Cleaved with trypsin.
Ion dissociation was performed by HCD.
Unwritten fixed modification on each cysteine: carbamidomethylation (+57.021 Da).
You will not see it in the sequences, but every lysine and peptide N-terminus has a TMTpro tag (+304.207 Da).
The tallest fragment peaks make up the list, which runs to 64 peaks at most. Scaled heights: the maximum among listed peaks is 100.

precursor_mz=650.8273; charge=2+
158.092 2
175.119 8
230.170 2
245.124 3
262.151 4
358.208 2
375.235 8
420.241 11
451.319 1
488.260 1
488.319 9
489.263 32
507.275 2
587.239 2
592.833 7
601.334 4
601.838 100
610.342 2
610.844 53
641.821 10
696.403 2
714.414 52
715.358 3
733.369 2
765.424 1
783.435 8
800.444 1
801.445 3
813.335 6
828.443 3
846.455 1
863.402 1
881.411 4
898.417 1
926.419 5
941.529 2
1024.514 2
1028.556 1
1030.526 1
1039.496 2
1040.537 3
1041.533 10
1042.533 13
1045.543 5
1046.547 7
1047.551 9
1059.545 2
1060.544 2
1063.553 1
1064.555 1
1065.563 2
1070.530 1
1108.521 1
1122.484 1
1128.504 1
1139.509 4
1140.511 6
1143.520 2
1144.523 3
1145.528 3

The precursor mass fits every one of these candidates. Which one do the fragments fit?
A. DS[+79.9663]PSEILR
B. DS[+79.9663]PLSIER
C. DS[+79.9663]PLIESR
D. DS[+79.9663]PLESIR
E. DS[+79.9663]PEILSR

Final answer: E, DS[+79.9663]PEILSR.

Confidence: 99%
Fragment matches: 175.12: y_1 | 262.15: y_2 | 375.24: y_3 | 488.32: y_4 | 714.41: y_6 | 881.41: y_7 | 420.24: b_1 | 587.24: b_2 | 813.34: b_4 | 926.42: b_5 | 1039.50: b_6 | 158.09: y_1-17 | 245.12: y_2-17 | 358.21: y_3-17 | 696.40: y_6-18 | 783.44: y_7-98 | 863.40: y_7-18 | 489.26: b_2-98 | 715.36: b_4-98 | 828.44: b_5-98 | 941.53: b_6-98 | 1028.56: b_7-98 | 1108.52: b_7-18 | 898.42: a_5 | 601.84: precursor-98^2 | 641.82: precursor-18^2